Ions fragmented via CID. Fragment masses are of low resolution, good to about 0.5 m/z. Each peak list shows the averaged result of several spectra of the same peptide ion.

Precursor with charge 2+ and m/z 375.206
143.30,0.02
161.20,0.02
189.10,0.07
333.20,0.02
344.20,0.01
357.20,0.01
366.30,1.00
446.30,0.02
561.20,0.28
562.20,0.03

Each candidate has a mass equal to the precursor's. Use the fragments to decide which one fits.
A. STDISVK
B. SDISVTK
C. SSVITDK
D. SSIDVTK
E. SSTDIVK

A
A count of matched b and y ions gives 4 for A, 0 for B, 0 for C, 0 for D and 0 for E.

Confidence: almost certain, 98%
Fragment matches: 366.30 = precursor-H2O++, 561.20 = y5+, 189.10 = b2+, 562.20 = y5+ M+1, 446.30 = y4+, 161.20 = a2+, 333.20 = y3+